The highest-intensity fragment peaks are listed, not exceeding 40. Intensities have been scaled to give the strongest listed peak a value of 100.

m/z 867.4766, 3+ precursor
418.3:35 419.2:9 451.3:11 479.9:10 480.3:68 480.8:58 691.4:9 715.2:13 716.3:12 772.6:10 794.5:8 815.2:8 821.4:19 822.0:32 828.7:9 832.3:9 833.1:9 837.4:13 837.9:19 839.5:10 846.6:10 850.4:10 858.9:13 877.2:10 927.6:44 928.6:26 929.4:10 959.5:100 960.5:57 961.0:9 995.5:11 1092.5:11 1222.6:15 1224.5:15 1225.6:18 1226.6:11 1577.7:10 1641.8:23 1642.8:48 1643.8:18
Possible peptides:
1. (+304.21)-IPGGQGLPTTGSGDVPPDAQK(+304.21) (90%)
Mods: a TMTpro tag on the N-terminus and a TMTpro tag on K21
Chemical formula: C101[13C]14H188N26[15N]4O37
Monoisotopic mass: 2599.4103 Da
Bond coverage: 4 of 20
Protein's organism: Streptomyces formicae
Order not shown by the fragments: P2-L7, P8-V15, P16-Q20
Matched peaks: 451.3 -> y1 +K(+304.21); 959.5 -> y6; 480.3 -> y6++; 837.9 -> y14++; 1092.5 -> y20++; 418.3 -> b1 +(+304.21)-I; 927.6 -> b7; 1641.8 -> b15; 821.4 -> b15++; 419.2 -> b1 isotope; 928.6 -> b7 isotope; 960.5 -> y6 isotope

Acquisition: The analysed material came from Streptomyces formicae. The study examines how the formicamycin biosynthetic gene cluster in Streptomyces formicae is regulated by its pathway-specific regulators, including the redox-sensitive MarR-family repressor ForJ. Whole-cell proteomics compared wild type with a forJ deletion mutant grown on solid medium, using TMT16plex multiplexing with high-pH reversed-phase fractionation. The sample: material: whole-cell biomass; medium: SFM agar; time: 5 days growth. Enzyme used for proteolysis: trypsin. Instrument used: Orbitrap Eclipse. Fragmentation used: CID. Fragment tolerance: 0.5 m/z.